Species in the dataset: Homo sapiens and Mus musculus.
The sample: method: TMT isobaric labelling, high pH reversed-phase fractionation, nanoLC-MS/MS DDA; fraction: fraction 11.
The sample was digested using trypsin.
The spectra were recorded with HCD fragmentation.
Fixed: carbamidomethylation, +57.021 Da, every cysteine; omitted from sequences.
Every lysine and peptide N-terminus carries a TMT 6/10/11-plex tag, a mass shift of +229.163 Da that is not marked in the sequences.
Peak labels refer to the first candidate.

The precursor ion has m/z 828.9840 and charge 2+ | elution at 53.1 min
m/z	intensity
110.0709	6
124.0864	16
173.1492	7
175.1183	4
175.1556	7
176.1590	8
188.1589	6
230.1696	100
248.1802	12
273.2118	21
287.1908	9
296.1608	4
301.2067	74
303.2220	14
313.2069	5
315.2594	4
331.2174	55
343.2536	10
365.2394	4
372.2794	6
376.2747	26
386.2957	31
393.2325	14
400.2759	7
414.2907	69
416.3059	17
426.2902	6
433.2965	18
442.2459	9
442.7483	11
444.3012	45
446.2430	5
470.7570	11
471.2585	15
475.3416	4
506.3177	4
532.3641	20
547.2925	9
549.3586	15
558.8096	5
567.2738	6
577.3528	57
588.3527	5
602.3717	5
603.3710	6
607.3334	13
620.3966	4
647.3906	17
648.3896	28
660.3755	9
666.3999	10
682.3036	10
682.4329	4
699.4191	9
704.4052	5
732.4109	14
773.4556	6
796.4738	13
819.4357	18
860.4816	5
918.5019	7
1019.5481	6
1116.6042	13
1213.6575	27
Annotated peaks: 230.1696 whole tag; 331.2174 b1; 444.3012 b2; 1213.6575 y10; 376.2747 y1; 532.3641 y3; 819.4357 y6; 433.2965 y2; 416.3059 a2; 647.3906 y4; 303.2220 a1; 607.3334 y10^2; 1116.6042 y9; 918.5019 y7; 426.2902 b2-18; 567.2738 int PPTVGD; 1019.5481 y8; 558.8096 y9^2; 620.3966 b4-18; 296.1608 int PPT
Ranked matches: {"TLPPTVGDDVGK": 0.99}
Mods: only the fixed ones
Theoretical neutral mass: 1655.9500 Da
Precursor error: +2.1 ppm
Bond coverage: 10 of 11
Termini: one end was not made by the enzyme
Order not shown by the fragments: G7-D8